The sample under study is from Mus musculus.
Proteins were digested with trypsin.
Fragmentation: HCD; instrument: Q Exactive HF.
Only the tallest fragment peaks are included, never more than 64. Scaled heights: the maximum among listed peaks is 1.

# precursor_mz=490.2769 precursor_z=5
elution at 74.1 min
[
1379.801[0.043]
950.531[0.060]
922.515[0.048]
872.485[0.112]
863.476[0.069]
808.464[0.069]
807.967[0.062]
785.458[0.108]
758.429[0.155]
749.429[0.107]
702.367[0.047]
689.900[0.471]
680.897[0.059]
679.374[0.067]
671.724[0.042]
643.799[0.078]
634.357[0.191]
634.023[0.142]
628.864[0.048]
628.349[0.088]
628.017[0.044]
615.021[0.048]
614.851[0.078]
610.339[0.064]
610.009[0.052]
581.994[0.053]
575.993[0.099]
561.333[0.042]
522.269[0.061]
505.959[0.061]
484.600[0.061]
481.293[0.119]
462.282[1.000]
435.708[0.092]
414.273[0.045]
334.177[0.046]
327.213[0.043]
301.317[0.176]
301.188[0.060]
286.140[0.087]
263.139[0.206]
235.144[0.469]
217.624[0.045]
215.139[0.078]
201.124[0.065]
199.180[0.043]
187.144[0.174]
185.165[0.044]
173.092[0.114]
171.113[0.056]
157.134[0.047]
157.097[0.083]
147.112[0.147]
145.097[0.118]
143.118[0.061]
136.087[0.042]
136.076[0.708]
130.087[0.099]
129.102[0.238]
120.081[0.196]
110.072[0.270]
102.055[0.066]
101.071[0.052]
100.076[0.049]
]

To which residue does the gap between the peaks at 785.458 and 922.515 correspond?
The spacing of 137.057 matches histidine (H), whose residue mass is 137.059.

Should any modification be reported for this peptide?
No reportable modification.

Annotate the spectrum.
147.112: y1 +K
414.273: y4 +GPI
785.458: y7 +TNR
922.515: y8 +H
758.429: y13^2
505.959: y13^3
807.967: y14^2 +V
872.485: y15^2 +E
581.994: y15^3
615.021: y16^3 +V
950.531: y17^2 +G
634.023: y17^3
671.724: y18^3 +L
263.139: b2 +YV
334.177: b3 +A
689.900: b13^2
129.102: y1-H2O
130.087: y1-NH3
749.429: y13-H2O^2
863.476: y15-H2O^2
680.897: b13-H2O^2
235.144: a2
143.118: internal VA-CO
145.097: internal AT-CO
157.097: internal GV
171.113: internal VA
173.092: internal AT
187.144: internal TL-CO
215.139: internal TL
286.140: internal GVE
102.055: immonium E
110.072: immonium H
120.081: immonium F
136.076: immonium Y
634.357: y17^3 M+1
808.464: y14^2 M+1

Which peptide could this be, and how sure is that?
YVATLGVEVHPLVFHTNRGPIK
Estimated confidence: 0.99

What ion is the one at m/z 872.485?
m/z 872.485 is assigned as y15^2, that is, the last 15 residues (EVHPLVFHTNRGPIK), charge 2+.